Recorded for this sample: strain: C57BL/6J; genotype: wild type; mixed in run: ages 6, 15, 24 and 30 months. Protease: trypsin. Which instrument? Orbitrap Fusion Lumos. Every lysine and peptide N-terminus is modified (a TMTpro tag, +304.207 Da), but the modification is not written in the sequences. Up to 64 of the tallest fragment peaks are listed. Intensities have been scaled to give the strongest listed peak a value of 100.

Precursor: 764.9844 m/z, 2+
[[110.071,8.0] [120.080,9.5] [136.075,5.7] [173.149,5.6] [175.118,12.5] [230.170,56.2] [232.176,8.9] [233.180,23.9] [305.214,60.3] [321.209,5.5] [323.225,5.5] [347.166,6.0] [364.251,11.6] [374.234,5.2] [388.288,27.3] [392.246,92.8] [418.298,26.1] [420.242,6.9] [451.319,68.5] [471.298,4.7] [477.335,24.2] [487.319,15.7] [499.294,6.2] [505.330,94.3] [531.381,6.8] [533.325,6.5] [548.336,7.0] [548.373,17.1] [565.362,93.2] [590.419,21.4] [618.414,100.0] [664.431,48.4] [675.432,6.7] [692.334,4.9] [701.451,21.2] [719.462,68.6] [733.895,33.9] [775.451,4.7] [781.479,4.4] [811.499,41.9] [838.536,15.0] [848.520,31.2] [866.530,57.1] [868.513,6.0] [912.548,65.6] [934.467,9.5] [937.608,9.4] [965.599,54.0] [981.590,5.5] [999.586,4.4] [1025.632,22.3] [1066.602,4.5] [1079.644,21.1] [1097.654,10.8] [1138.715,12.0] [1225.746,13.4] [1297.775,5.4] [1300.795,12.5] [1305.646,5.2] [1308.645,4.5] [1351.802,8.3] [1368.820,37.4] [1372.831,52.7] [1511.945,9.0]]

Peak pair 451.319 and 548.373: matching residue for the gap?
Observed difference: 97.054. Matching residue: proline (P). Residue mass: 97.053.

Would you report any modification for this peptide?
No reportable modification.

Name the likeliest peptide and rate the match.
1. IISSYLPK: 0.95

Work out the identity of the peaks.
136.075 [Y immonium], 305.214 [whole tag], 418.298 [b1], 451.319 [y1], 531.381 [b2], 548.373 [y2], 590.419 [a3], 618.414 [b3], 868.513 [b5], 981.590 [b6]